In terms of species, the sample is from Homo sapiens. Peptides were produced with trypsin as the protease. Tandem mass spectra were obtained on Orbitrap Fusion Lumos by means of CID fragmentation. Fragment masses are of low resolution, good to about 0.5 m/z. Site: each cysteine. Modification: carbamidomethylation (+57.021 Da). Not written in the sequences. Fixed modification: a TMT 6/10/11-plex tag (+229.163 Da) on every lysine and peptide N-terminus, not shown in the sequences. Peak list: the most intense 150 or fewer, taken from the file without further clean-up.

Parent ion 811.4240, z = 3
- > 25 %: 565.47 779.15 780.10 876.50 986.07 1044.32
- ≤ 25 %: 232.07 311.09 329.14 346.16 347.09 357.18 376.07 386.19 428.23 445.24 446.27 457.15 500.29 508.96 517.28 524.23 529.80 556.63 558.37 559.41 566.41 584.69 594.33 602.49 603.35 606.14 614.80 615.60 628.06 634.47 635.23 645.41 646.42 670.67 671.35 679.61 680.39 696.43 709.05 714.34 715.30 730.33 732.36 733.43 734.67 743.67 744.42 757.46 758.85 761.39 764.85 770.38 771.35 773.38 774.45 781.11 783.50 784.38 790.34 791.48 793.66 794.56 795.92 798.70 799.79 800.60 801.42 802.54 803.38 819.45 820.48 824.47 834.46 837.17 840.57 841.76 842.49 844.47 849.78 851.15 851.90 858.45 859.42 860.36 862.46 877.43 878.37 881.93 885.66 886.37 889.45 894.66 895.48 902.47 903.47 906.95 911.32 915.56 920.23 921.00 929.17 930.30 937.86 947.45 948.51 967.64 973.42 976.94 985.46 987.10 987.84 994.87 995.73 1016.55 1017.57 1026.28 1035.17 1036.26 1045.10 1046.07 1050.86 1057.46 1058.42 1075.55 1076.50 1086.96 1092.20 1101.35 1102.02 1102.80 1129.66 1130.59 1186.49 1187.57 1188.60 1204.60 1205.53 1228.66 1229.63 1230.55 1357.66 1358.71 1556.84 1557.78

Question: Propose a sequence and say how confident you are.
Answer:
#1 SSLQQENLVEQAGSSSLVNGR: 0.99

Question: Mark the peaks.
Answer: y3 346.16, y4 445.24, y5 558.37, y7 732.36, y8 819.45, y9 876.50, y10 947.45, y11 1075.55, y12 1204.60, b3 517.28, b6 902.47, b8 1129.66, b8^2 565.47, b9 1228.66, b9^2 614.80, b10 1357.66, b10^2 679.61, b12^2 779.15, b14^2 851.15, b18^2 1044.32, b19^2 1101.35, y4-NH3 428.23, y9-H2O 858.45, y9-NH3 859.42, y12-NH3 1187.57, b16-H2O^2 929.17, b17-H2O^2 985.46, y6 or b4 645.41, b15-H2O^2 or y17-H2O^2 885.66, y4 iso1 446.27, y5 iso1 559.41, y7 iso1 733.43, y8 iso1 820.48, y9-NH3 iso1 860.36, y9 iso1 877.43, b6 iso1 903.47, y10 iso1 948.51, y11 iso1 1076.50, b8 iso1 1130.59, y12-NH3 iso1 1188.60, y12 iso1 1205.53, b9 iso1 1229.63, b10 iso1 1358.71

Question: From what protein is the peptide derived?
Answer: MICAL-like protein 1 (MICALL1, Q8N3F8), residues 323 to 343.

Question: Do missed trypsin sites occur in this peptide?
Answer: Missed cleavages: none.

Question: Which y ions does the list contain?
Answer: y3, y4, y5, y7, y8, y9, y10, y11 and y12.